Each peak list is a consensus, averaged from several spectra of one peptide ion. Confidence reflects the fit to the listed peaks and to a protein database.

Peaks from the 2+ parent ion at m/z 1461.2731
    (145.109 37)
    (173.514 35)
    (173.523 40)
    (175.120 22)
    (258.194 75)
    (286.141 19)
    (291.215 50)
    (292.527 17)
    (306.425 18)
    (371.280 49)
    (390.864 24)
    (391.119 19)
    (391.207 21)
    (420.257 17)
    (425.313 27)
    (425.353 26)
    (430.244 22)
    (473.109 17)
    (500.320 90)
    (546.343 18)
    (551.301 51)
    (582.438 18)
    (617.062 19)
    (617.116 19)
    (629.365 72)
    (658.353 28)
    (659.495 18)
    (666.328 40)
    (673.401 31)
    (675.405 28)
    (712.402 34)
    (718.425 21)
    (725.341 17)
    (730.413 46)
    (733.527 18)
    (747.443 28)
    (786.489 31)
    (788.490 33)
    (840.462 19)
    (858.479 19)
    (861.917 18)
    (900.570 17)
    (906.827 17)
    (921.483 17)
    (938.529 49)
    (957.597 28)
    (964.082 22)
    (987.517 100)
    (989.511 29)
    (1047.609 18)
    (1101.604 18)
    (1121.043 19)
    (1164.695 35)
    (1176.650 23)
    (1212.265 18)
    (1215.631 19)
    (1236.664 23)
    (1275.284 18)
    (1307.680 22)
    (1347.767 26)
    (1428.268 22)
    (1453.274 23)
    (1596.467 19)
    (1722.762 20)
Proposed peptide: [iTRAQ4plex]-LIEETQELNEVEADLIK[iTRAQ4plex]DMEK[iTRAQ4plex]
Certainty: 99%
Mods: an iTRAQ 4-plex tag on the N-terminus, an iTRAQ 4-plex tag on K17 and an iTRAQ 4-plex tag on K21
Monoisotopic mass: 2920.5316 Da
Residues the ladder does not order: L8-D14
Marked peaks:
291.215  y(1)
420.257  y(2)
551.301  y(3)
666.328  y(4)
938.529  y(5)
1164.695  y(7)
258.194  b(1)
371.280  b(2)
500.320  b(3)
629.365  b(4)
730.413  b(5)
858.479  b(6)
987.517  b(7)
712.402  b(5)-H2O
840.462  b(6)-H2O
145.109  whole tag

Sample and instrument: The sample originates from Plasmodium falciparum. Precursors were fragmented using HCD.